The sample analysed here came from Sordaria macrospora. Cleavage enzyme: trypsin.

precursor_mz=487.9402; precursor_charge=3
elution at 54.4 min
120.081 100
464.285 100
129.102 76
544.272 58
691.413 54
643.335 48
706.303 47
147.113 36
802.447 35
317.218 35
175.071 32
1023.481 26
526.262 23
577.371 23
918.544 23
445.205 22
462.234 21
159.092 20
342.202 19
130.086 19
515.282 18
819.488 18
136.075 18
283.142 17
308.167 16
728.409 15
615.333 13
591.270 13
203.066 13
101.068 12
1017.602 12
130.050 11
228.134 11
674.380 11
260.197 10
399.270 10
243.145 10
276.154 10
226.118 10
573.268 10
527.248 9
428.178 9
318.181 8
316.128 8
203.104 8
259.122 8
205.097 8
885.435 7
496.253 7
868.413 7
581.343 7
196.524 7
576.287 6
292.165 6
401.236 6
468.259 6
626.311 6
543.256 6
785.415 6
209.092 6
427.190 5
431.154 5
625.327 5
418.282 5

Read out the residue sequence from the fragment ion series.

Neutral precursor mass: 1460.799 Da, from m/z 487.9402 at charge 3+.

y fragments, read from the C-terminus, starting with one water and one proton (19.018):
y1 147.113: +128.095 = K
y2 260.197: +113.084 = L/I
y3 317.218: +57.021 = G
y4 464.285: +147.067 = F
y5 577.371: +113.086 = L/I
y6 691.413: +114.042 = N
y8 918.544: +227.131 = perhaps A + R, or L/I + N, or Q + V (order unknown)
y9 1017.602: +99.058 = V
Final y -> MH+: 444.20 = a gap (residues unknown)

Starting from a proton (1.007), the b series reads from the N-terminus:
b2 203.066: +202.059 = perhaps A + M, or D + S (order unknown)
b4 445.205: +242.139 = perhaps E + L/I, or K + N (order unknown)
b5 544.272: +99.067 = V
b6 643.335: +99.063 = V
b8 885.435: +242.100 = perhaps N + Q (order unknown)

Between the cleavages of b 643.335 and y 691.413, by the precursor mass: 128.07 = Q

These singly charged ions give only part of the sequence: <202.059><242.139>VVQNLFGLK. L = Leu or Ile.

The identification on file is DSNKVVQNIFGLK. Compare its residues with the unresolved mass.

DS accounts for the 202.059 gap (calc. 202.059).
NK accounts for the 242.139 gap (calc. 242.138).
Whole peptide: calculated 1460.799 Da, measured 1460.799.

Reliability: 0.99
Peak labels:
- 120.081: immonium F
- 129.102: y1-H2O
- 130.086: y1-NH3
- 147.113: y1
- 175.071: a2
- 203.066: b2
- 205.097: internal-FG
- 228.134: internal-VQ
- 243.145: internal-NK
- 260.197: y2
- 317.218: y3
- 318.181: internal-IFG
- 427.190: b4-H2O
- 428.178: b4-NH3
- 445.205: b4
- 464.285: y4
- 526.262: b5-H2O
- 527.248: b5-NH3
- 544.272: b5
- 577.371: y5
- 625.327: b6-H2O
- 626.311: b6-NH3
- 643.335: b6
- 674.380: y6-NH3
- 691.413: y6
- 802.447: y7-NH3
- 868.413: b8-NH3
- 885.435: b8
- 918.544: y8
- 1017.602: y9